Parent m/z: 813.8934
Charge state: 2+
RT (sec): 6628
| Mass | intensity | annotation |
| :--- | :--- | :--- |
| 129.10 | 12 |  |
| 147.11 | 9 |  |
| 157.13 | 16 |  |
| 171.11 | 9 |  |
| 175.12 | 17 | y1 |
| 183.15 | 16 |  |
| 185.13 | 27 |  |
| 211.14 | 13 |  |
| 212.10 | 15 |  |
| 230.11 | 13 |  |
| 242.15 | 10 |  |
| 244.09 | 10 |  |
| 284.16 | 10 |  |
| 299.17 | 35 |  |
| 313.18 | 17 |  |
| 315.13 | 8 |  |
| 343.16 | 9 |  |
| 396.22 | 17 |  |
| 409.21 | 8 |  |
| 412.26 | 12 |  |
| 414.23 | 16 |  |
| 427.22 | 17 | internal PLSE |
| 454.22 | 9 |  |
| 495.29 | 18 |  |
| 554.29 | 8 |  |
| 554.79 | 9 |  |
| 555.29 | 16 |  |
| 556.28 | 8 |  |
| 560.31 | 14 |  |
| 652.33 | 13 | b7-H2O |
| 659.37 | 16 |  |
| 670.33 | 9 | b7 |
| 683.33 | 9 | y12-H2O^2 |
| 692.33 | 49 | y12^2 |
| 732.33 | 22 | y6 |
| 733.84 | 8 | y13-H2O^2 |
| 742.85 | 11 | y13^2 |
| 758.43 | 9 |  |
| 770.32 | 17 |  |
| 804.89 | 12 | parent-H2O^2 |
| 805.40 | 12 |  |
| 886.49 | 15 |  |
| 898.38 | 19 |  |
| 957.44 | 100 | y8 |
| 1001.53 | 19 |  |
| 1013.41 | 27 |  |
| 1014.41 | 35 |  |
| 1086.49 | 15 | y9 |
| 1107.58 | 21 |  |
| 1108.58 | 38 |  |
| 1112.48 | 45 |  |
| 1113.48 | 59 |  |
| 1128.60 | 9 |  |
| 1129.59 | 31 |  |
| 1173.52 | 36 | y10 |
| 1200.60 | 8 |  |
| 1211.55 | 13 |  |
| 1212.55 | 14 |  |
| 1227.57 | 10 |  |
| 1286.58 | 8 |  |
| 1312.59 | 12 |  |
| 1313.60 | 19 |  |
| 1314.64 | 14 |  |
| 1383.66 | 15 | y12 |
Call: AATPLSEPQPMAEER
Assignment confidence: 99%
Next best: nothing close
Mods: none
Molecular formula: C68H111N19O25S
Theoretical neutral mass: 1625.7719 Da
Share of listed intensity explained: 28%
Cleavages seen: 7 of 14
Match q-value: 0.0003
Observed mass: 1625.772 Da
Residues whose order the peaks leave open: P4-L5, P8-Q9, P10-E14

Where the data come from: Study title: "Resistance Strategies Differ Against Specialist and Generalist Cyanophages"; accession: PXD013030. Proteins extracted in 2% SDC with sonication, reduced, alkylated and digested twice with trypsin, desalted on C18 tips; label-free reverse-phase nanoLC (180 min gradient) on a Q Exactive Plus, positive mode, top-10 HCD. Digestion was done with trypsin. Fragmentation by HCD.